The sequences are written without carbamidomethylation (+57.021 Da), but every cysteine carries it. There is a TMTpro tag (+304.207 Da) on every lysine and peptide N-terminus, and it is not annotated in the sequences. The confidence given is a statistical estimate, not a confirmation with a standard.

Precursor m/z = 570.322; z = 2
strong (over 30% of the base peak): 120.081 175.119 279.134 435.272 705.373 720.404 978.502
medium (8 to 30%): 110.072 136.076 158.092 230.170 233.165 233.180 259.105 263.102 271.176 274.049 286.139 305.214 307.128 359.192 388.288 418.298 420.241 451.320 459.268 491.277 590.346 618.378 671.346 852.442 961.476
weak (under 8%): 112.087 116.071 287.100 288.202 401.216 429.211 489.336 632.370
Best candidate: DAVDFLR
Reliability: 0.99
Modified residues: only the fixed ones
Monoisotopic mass: 1138.6307 Da
Explained intensity: 53%
Backbone bonds with an ion: 6 of 6
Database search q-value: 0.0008
Source protein: Epidermal growth factor receptor kinase substrate 8-like protein 2 (EPS8L2, Q9H6S3)
Position in protein: 375-381
Measured neutral mass: 1138.629 Da
Ions assigned:
175.119,y_1
288.202,y_2
435.272,y_3
720.404,y_6
420.241,b_1
491.277,b_2
590.346,b_3
705.373,b_4
852.442,b_5
158.092,y_1-NH3
271.176,y_2-NH3
263.102,int. DF
286.139,int. AVD
112.087,imm R-NH3
120.081,imm F
305.214,tag ion

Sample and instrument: Species of origin: Homo sapiens. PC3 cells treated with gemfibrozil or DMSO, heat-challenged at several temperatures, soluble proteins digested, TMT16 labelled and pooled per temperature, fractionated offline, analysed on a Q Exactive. Recorded for this sample: strain: PC3; fraction: 7. Proteins were cut into peptides with trypsin. Run on Q Exactive, fragmented with HCD.